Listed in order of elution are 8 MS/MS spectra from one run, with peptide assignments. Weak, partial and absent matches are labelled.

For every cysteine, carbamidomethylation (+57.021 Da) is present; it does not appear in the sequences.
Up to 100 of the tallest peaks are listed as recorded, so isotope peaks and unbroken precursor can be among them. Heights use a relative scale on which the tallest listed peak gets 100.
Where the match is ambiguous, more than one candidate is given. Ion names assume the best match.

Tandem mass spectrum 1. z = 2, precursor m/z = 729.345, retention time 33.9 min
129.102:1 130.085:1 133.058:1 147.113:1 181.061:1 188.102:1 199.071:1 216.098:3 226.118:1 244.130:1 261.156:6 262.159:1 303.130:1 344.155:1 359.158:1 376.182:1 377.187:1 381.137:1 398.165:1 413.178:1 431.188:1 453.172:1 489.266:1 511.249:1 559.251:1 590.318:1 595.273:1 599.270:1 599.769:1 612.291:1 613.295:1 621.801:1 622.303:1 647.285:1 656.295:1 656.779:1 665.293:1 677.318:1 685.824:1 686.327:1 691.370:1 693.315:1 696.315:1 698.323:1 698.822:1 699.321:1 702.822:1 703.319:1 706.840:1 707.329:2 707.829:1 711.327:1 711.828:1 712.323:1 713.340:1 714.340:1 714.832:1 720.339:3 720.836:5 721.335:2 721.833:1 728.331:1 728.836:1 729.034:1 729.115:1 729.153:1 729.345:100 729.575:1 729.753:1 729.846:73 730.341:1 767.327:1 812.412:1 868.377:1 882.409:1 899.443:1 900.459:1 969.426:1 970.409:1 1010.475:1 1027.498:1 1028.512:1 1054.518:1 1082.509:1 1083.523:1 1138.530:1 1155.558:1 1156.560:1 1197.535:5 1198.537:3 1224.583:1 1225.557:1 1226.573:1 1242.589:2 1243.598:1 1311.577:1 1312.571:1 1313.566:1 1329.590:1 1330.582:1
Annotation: none
Leading candidate: unassigned

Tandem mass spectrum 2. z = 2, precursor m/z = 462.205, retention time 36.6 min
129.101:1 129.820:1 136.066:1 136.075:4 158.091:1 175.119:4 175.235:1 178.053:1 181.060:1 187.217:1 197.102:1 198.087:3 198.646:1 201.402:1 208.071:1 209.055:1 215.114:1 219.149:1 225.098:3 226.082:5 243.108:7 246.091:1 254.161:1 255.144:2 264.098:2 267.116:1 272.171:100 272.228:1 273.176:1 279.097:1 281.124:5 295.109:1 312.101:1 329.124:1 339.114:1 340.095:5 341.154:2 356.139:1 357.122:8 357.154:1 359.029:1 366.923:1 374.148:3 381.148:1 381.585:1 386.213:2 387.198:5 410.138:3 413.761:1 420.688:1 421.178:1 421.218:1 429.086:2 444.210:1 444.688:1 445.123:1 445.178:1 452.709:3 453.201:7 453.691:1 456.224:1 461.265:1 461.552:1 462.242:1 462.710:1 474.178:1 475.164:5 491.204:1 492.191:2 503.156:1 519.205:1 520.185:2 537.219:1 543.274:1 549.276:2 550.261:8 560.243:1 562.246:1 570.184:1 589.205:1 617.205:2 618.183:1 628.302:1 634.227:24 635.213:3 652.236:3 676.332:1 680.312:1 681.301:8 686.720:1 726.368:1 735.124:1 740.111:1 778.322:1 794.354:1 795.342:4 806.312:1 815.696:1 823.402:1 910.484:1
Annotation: 175.119 y1, 272.171 y2, 387.198 y3, 550.261 y4, 681.301 y5, 341.154 y5²⁺, 795.342 y6, 243.108 b2, 374.148 b3, 652.236 b5, 158.091 y1-NH3, 254.161 y2-H2O, 255.144 y2-NH3, 778.322 y6-NH3, 225.098 b2-H2O, 226.082 b2-NH3, 356.139 b3-H2O, 357.122 b3-NH3, 519.205 b4-H2O, 520.185 b4-NH3, 634.227 b5-H2O, 635.213 b5-NH3, 215.114 a2, 453.201 prec-H2O²⁺, 453.691 prec-NH3²⁺, 246.091 int. NM, 267.116 int. MY-CO, 279.097 int. YN[+0.9840], 295.109 int. MY, 410.138 int. MYN[+0.9840], 136.075 Imm-Y, 273.176 y2 13C
Leading candidate: QNMYN[+0.9840]PR
Estimated probability: 99%
Molecular formula: C38H58N12O13S; Bond coverage: 6 of 6; Organism: Schizosaccharomyces pombe; Order not fixed by the main ion series: none

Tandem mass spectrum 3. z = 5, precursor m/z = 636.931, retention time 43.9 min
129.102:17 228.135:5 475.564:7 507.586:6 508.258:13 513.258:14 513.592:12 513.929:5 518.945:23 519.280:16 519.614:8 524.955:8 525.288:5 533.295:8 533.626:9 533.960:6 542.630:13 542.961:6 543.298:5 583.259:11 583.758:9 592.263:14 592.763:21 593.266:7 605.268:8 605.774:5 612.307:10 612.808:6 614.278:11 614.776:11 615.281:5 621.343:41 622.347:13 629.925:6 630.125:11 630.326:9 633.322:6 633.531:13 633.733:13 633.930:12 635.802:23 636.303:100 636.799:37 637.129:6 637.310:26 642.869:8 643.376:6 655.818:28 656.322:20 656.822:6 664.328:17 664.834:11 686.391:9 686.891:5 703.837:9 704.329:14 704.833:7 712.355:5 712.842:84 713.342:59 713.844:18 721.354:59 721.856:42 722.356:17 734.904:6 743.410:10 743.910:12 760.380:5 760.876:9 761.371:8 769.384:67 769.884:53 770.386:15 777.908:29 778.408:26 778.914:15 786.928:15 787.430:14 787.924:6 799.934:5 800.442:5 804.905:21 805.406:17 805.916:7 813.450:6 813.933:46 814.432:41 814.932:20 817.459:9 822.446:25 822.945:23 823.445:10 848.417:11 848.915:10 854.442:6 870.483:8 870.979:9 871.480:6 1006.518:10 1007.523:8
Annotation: none
Leading candidate: none found

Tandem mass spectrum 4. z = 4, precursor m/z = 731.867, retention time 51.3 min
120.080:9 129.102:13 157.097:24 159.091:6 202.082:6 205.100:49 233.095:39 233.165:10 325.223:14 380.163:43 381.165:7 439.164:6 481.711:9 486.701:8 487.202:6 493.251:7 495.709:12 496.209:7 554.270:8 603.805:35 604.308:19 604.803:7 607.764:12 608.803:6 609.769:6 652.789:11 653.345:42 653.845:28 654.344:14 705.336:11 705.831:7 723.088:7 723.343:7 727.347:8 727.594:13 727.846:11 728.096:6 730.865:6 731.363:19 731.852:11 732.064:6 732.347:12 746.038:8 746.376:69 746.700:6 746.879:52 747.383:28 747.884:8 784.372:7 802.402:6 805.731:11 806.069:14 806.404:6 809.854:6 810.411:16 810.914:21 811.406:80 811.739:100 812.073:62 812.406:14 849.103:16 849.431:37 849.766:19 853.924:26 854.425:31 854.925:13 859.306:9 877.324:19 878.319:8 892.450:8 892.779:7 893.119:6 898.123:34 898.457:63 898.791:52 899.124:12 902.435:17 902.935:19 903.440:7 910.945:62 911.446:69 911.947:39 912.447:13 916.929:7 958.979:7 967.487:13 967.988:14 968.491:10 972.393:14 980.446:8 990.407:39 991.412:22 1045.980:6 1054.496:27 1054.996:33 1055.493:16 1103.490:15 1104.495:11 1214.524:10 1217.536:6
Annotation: 705.336 y12²⁺, 784.372 y14²⁺, 1054.496 y19²⁺, 746.038 y20³⁺, 811.406 y22³⁺, 849.103 y23³⁺, 898.123 y24³⁺, 233.095 b2, 380.163 b3, 493.251 b4, 129.102 y1-H2O, 205.100 a2, 325.223 int. PVK, 120.080 Imm-F, 381.165 b3 13C, 811.739 y22³⁺ 13C, 812.073 y22³⁺ 13C2, 812.406 y22³⁺ 13C3, 849.431 y23³⁺ 13C, 849.766 y23³⁺ 13C2, 898.457 y24³⁺ 13C, 898.791 y24³⁺ 13C2, 899.124 y24³⁺ 13C3, 1054.996 y19²⁺ 13C, 1055.493 y19²⁺ 13C2
Leading candidate: TMFLPVKPLESNSALNSQN[-17.0265]EHTEVQK
Estimated probability: 10%
Not ruled out: TMFLPVKPLESNSALN[-17.0265]SQNEHTEVQK (prob. 10%); TMFLPVKPLESNSALNSQNEHTEVQ[-17.0265]K (prob. 5%); TMFLPVKPLESNSALNSQ[-17.0265]NEHTEVQK (prob. 5%)
The site of the modification is ambiguous.

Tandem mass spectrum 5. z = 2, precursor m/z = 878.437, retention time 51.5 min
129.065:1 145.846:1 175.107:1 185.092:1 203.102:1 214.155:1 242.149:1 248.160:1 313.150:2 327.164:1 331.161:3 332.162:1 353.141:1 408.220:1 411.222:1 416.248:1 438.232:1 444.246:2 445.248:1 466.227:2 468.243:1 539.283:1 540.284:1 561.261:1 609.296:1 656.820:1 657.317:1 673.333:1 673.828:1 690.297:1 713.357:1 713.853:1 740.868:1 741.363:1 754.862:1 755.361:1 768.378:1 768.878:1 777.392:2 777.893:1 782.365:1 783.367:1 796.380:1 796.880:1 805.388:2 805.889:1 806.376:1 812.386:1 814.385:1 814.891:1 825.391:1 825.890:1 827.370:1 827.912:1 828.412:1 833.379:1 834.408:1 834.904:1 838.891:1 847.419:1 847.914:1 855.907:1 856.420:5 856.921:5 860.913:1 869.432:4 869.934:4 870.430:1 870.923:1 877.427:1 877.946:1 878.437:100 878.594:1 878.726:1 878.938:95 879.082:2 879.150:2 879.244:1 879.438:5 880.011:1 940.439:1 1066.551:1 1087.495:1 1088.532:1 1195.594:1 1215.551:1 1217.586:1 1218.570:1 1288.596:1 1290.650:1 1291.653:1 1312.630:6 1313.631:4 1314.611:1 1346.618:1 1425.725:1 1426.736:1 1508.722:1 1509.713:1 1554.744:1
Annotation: 248.160 y2, 411.222 y3, 468.243 y4, 539.283 y5, 690.297 y6, 827.370 y7, 940.439 y8, 1087.495 y9, 1215.551 y10, 1312.630 y11, 656.820 y11²⁺, 1425.725 y12, 713.357 y12²⁺, 777.392 y13²⁺, 827.912 y14²⁺, 203.102 b2, 331.161 b3, 444.246 b4, 1066.551 b9, 1217.586 b10, 609.296 b10²⁺, 673.333 b12²⁺, 1508.722 b13, 754.862 b13²⁺, 805.388 b14²⁺, 768.378 y13-H2O²⁺, 768.878 y13-NH3²⁺, 185.092 b2-H2O, 313.150 b3-H2O, 796.380 b14-H2O²⁺, 175.107 a2, 416.248 a4, 869.432 prec-H2O²⁺, 878.437 prec²⁺, 129.065 int. AG, 214.155 int. QL-CO, 242.149 int. QL, 332.162 b3 13C, 445.248 b4 13C, 540.284 y5 13C, 657.317 y11²⁺ 13C, 673.828 b12²⁺ 13C, 713.853 y12²⁺ 13C, 755.361 b13²⁺ 13C, 777.893 y13²⁺ 13C, 796.880 b14-H2O²⁺ 13C, 805.889 b14²⁺ 13C, 828.412 y14²⁺ 13C, 869.934 prec-H2O²⁺ 13C, 870.430 prec-H2O²⁺ 13C2, 878.938 prec²⁺ 13C, 1313.631 y11 13C, 1426.736 y12 13C, 1509.713 b13 13C
Leading candidate: TTQLPQFLHEAGYTK with a sodium ion in place of a proton (+21.982 Da) (unlocalised)
Estimated probability: 90%
Organism: Schizosaccharomyces pombe

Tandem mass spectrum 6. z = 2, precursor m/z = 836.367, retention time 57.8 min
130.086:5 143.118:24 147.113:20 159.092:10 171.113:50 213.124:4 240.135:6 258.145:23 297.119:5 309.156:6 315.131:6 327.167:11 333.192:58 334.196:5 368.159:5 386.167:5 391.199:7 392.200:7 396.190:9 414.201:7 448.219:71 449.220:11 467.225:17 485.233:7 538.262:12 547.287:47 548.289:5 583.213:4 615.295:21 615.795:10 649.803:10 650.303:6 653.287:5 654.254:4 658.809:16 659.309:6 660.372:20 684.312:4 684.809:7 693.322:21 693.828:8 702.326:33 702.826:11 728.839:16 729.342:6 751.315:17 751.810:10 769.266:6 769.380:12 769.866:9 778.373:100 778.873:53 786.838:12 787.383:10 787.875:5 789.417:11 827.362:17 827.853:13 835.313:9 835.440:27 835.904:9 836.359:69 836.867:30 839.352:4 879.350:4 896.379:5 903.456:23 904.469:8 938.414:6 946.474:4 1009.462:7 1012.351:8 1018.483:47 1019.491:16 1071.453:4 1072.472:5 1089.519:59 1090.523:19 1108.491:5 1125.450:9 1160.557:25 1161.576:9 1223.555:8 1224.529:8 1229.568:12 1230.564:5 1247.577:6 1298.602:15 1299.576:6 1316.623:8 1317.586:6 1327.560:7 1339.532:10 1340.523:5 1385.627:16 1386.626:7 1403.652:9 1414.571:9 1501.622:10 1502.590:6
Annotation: 147.113 y1, 333.192 y2, 448.219 y3, 547.287 y4, 660.372 y5, 789.417 y6, 903.456 y7, 1018.483 y8, 1089.519 y9, 1160.557 y10, 1327.560 y11, 1501.622 y13, 751.315 y13²⁺, 786.838 y14²⁺, 171.113 b2, 258.145 b3, 583.213 b6, 654.254 b7, 1012.351 b10, 1125.450 b11, 1339.532 b13, 130.086 y1-NH3, 1229.568 y11-H3PO4, 615.295 y11-H3PO4²⁺, 1316.623 y12-H3PO4, 658.809 y12-H3PO4²⁺, 1403.652 y13-H3PO4, 702.326 y13-H3PO4²⁺, 240.135 b3-H2O, 327.167 b4-H2O, 414.201 b5-H3PO4, 485.233 b6-H3PO4, 143.118 a2, 787.383 prec-H3PO4²⁺, 827.362 prec-H2O²⁺, 827.853 prec-NH3²⁺, 159.092 Imm-W, 334.196 y2 13C, 449.220 y3 13C, 548.289 y4 13C, 615.795 y11-H3PO4²⁺ 13C, 659.309 y12-H3PO4²⁺ 13C, 702.826 y13-H3PO4²⁺ 13C, 751.810 y13²⁺ 13C, 1019.491 y8 13C, 1090.523 y9 13C, 1230.564 y11-H3PO4 13C
Leading candidate: VASSS[+79.9663]AADNEIVDWK
Estimated probability: 95%
Molecular formula: C68H107N18O29P; Bond coverage: 14 of 14; Organism: Schizosaccharomyces pombe; Order not fixed by the main ion series: none

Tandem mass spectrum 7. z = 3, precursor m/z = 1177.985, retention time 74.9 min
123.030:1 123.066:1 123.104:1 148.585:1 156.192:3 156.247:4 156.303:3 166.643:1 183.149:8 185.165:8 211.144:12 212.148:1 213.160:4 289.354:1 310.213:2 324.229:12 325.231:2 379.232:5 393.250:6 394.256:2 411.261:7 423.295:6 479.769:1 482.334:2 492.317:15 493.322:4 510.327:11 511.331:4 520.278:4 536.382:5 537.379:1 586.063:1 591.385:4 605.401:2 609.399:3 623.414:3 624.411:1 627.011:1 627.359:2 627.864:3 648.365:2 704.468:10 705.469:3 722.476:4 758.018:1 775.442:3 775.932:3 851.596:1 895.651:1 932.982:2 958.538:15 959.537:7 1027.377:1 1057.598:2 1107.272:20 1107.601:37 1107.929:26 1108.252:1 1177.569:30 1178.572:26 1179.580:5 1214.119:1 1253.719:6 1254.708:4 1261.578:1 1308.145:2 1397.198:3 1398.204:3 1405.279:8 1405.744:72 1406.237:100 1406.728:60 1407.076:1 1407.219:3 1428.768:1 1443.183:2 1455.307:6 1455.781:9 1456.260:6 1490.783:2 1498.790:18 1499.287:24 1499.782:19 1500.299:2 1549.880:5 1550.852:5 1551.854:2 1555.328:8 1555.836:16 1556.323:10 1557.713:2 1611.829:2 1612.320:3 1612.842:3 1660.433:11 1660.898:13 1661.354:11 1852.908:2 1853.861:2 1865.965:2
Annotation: 520.278 y4, 648.365 y5, 958.538 y8, 479.769 y8²⁺, 1057.598 y9, 1253.719 y11, 627.359 y11²⁺, 1549.880 y14, 775.442 y14²⁺, 932.982 y17²⁺, 1405.744 y26²⁺, 1498.790 y28²⁺, 1555.328 y29²⁺, 1107.272 y31³⁺, 213.160 b2, 310.213 b3, 423.295 b4, 536.382 b5, 623.414 b6, 722.476 b7, 1660.898 y15-H2O, 605.401 b6-H2O, 704.468 b7-H2O, 185.165 a2, 183.149 int. IP-CO, 211.144 int. IP, 324.229 int. IPI, 393.250 int. PVVP, 411.261 int. PILS, 510.327 int. PILSV, 212.148 int. IP 13C, 325.231 int. IPI 13C, 394.256 int. PVVP 13C, 511.331 int. PILSV 13C, 627.864 y11²⁺ 13C, 705.469 b7-H2O 13C, 959.537 y8 13C, 1107.601 y31³⁺ 13C, 1107.929 y31³⁺ 13C2, 1406.237 y26²⁺ 13C, 1406.728 y26²⁺ 13C2, 1407.219 y26²⁺ 13C3, 1499.287 y28²⁺ 13C, 1499.782 y28²⁺ 13C2, 1555.836 y29²⁺ 13C
Leading candidate: VIPILSVPVSTFETALGEQ[+0.9840]PQAPVVPNVKPFEK
Estimated probability: 50%
Not ruled out: VIPILSVPVSTFETALGEQPQ[+0.9840]APVVPNVKPFEK (prob. 25%)
The site of the modification is ambiguous.

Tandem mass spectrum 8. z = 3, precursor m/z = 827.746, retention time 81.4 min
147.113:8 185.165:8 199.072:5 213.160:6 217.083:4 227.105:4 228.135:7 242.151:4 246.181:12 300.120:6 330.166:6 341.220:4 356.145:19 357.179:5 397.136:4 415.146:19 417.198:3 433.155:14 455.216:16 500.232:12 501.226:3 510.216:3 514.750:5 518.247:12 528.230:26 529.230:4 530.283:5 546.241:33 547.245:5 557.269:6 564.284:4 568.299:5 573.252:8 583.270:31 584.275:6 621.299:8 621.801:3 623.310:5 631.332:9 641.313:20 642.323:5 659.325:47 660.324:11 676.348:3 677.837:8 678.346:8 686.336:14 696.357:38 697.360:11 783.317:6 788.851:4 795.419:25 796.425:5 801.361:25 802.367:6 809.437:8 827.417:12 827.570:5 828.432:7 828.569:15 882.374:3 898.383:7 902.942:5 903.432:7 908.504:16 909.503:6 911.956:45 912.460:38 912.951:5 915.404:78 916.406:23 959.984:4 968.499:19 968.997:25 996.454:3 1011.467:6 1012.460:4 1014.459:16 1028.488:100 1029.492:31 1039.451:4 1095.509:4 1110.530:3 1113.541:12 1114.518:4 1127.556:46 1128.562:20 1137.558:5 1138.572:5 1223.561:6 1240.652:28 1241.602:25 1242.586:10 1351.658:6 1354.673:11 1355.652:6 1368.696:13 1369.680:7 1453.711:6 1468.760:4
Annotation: 147.113 y1, 246.181 y2, 573.252 y5, 686.336 y6, 801.361 y7, 915.404 y8, 1028.488 y9, 514.750 y9²⁺, 1127.556 y10, 564.284 y10²⁺, 1240.652 y11, 1368.696 y12, 911.956 y16²⁺, 968.499 y17²⁺, 217.083 b2, 433.155 b4, 546.241 b5, 659.325 b6, 1014.459 b9, 1113.541 b10, 1241.602 b11, 1354.673 b12, 898.383 y8-NH3, 1011.467 y9-NH3, 1110.530 y10-NH3, 902.942 y16-H2O²⁺, 959.984 y17-NH3²⁺, 199.072 b2-H2O, 300.120 b3-H2O, 415.146 b4-H2O, 528.230 b5-H2O, 641.313 b6-H2O, 996.454 b9-H2O, 1095.509 b10-H2O, 518.247 a5, 631.332 a6, 185.165 int. LV-CO, 213.160 int. LV, 228.135 int. VQ, 242.151 int. QL, 330.166 int. TDI, 341.220 int. VQL, 356.145 int. PEE, 357.179 int. EVQ, 417.198 int. STDI, 455.216 int. PEEV, 583.270 int. PEEVQ, 696.357 int. PEEVQL, 529.230 b5-H2O 13C, 547.245 b5 13C, 584.275 int. PEEVQ 13C, 660.324 b6 13C, 697.360 int. PEEVQL 13C, 802.367 y7 13C, 912.460 y16²⁺ 13C, 916.406 y8 13C, 968.997 y17²⁺ 13C, 1029.492 y9 13C, 1128.562 y10 13C
Leading candidate: ESTDILPEEVQLVLNDLN[-17.0265]DDVK
Estimated probability: 70%

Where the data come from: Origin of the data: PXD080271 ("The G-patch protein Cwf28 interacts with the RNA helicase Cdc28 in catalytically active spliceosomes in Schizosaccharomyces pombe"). The sample analysed here came from Schizosaccharomyces pombe. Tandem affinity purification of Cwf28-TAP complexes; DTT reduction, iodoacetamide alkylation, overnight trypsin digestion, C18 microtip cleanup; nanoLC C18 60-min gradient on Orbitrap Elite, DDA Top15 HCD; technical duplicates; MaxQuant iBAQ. Sample details: strain: h- cwf28-TAP::KanMX4; genotype: Cwf28 C-terminally TAP-tagged; material: tandem affinity purification eluate from cells; treatment: bait: Cwf28-TAP; medium: YE + 5S, 32 °C; extract: tandem affinity purification, tryptic digest. Proteolysis: trypsin. The instrument in this experiment was LTQ Orbitrap Elite; ions were fragmented by HCD.